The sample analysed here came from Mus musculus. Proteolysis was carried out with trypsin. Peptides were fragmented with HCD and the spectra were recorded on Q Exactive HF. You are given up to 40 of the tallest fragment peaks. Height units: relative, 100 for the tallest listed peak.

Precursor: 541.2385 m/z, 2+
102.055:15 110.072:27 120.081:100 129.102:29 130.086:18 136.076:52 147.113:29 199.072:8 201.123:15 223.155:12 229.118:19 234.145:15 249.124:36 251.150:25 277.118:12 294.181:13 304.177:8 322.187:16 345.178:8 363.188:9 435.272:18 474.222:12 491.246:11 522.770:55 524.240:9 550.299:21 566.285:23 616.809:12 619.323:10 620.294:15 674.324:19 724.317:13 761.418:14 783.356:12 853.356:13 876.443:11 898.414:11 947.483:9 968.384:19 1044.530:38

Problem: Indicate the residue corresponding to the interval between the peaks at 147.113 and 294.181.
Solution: A residue mass of 147.068, that of phenylalanine (F), matches the observed gap of 147.068.

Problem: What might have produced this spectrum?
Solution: LDEAEDDFK, very strong, 99%

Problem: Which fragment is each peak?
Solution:
147.113,y1
294.181,y2
524.240,y4
724.317,y6
853.356,y7
968.384,y8
229.118,b2
129.102,y1-H2O
130.086,y1-NH3
201.123,a2
102.055,imm. E
120.081,imm. F

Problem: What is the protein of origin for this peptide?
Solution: DnaJ homolog subfamily C member 3 (Dnajc3, Q91YW3), residues 121 to 129.

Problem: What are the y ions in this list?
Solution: y1, y2, y4, y6, y7 and y8.